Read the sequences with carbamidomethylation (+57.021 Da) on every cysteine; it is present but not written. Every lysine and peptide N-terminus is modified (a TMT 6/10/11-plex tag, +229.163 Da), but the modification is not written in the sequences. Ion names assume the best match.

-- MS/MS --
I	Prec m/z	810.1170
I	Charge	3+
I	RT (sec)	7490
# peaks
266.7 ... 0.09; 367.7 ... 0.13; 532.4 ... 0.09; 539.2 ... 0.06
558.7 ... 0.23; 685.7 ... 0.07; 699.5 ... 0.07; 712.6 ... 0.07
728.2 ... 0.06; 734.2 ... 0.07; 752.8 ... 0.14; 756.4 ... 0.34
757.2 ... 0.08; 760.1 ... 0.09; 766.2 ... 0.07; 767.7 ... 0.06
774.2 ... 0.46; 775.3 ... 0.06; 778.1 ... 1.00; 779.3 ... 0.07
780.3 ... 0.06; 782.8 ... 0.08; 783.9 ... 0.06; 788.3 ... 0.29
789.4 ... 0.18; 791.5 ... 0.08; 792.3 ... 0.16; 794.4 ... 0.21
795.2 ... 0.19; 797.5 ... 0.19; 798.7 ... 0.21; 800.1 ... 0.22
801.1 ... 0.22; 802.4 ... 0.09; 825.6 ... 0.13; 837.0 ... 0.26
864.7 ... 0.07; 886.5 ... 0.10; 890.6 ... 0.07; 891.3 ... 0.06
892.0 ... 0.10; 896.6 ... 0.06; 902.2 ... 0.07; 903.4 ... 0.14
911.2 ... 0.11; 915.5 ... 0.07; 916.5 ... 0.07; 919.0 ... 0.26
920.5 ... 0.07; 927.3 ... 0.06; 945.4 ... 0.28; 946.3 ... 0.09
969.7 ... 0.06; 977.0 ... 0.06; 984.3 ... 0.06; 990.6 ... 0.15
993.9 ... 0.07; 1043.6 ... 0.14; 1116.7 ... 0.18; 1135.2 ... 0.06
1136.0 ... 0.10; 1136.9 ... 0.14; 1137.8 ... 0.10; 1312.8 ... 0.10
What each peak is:
  532.4 y2 +KR
  266.7 y2²⁺
  734.2 y4 +SD
  367.7 y4²⁺
  1116.7 y8
  788.3 y13²⁺
  837.0 y14²⁺ +P
  886.5 y15²⁺ +V
  993.9 y17²⁺ +NT
  1043.6 y18²⁺ +V
  756.4 b5
  1312.8 b11
  825.6 a6
  558.7 y14³⁺ or y8²⁺
First choice: LVNTVPSATAEPAVDSDKR
Conf.: 90%
Lower-ranked matches: none
Modified residues: only the fixed ones; Theoretical neutral mass: 2427.3375 Da; Mass error: -3.4 ppm; Intensity explained: 25%; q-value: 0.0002; Neutral mass: 2427.329 Da

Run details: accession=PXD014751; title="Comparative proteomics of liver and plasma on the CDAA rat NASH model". Origin (species): Rattus norvegicus. Experimental condition: strain: Han Wistar (RjHan:WI); time: 12 weeks on diet; diet: CDAA and CSAA animals mixed in one TMT plex. Peptides were produced with trypsin as the protease. Peptides were fragmented with CID and the spectra were recorded on Orbitrap Fusion Lumos. The fragment scans are low resolution (about ±0.5 m/z).